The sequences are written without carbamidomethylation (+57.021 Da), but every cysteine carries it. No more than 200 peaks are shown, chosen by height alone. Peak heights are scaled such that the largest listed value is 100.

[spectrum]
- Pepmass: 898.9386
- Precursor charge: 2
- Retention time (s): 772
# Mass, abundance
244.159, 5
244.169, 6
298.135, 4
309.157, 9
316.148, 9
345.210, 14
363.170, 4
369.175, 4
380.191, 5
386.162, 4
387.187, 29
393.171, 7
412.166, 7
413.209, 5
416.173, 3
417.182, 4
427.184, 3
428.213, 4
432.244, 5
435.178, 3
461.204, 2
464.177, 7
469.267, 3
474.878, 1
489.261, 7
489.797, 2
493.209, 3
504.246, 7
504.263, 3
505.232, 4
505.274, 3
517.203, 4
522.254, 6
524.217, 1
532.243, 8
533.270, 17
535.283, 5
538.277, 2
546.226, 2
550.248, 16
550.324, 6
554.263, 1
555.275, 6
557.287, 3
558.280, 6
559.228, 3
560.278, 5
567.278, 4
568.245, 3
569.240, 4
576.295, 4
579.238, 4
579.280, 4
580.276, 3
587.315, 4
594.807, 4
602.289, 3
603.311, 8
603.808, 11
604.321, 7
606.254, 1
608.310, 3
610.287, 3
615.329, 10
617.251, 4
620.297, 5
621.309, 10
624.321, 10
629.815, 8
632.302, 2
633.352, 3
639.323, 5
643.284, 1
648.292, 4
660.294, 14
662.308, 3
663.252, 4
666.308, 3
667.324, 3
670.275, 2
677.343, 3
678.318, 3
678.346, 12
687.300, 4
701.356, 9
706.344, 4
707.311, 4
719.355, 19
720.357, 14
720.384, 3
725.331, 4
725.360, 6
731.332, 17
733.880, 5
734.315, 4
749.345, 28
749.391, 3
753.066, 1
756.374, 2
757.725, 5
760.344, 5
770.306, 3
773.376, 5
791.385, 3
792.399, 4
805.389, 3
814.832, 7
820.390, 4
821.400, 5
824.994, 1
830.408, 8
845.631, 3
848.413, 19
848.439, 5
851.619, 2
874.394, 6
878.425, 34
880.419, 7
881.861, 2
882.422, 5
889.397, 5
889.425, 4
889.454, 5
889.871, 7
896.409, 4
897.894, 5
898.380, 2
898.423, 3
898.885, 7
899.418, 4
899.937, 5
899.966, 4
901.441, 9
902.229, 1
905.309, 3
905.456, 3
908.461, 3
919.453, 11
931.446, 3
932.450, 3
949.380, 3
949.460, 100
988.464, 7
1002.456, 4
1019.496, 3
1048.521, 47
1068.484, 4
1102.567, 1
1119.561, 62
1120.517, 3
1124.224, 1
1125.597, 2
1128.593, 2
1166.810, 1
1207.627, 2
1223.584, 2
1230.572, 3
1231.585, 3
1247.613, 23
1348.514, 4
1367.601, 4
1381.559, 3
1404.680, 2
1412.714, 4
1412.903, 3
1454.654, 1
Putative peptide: ESVAYQAVASNTSGSTPK [99%]
Modified residues: none
Molecular formula: C75H121N21O30
Precursor error: +2.1 ppm
Intensity explained: 49%
Bonds covered: 14 of 17
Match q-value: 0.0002
Observed mass: 1795.863 Da
Residues whose order the peaks leave open: E1-V3, P17-K18
Marked peaks: {"244.169": "y2", "298.135": "b3-18", "316.148": "b3", "345.210": "y3", "369.175": "b4-18", "387.187": "b4", "432.244": "y4", "489.261": "y5", "522.254": "a5", "532.243": "b5-18", "550.248": "b5", "558.280": "y6-18", "560.278": "y12^2+", "576.295": "y6", "624.321": "y13^2+", "660.294": "b6-18", "677.343": "y7", "678.318": "b6", "731.332": "b7-18", "749.345": "b7", "773.376": "y8-18", "791.385": "y8", "830.408": "b8-18", "848.413": "b8", "878.425": "y9", "901.441": "b9-18", "919.453": "b9", "931.446": "y10-18", "932.450": "y10-18 isotope", "949.460": "y10", "988.464": "b10-18", "1048.521": "y11", "1119.561": "y12", "1120.517": "b11", "1230.572": "y13-17", "1231.585": "y13-17 isotope", "1247.613": "y13"}

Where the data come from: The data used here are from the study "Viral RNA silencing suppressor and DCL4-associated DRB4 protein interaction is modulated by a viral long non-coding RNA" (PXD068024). Origin (species): Nicotiana benthamiana. The sample: material: leaf; treatment: TurboID-EYFP-p14 (bait); extract: streptavidin enrichment of biotinylated proteins; dose: 200 µM biotin; time: 40 h post-infiltration plus 6 h biotin; method: timsTOF Pro 2, DDA. Proteins were cut into peptides with trypsin.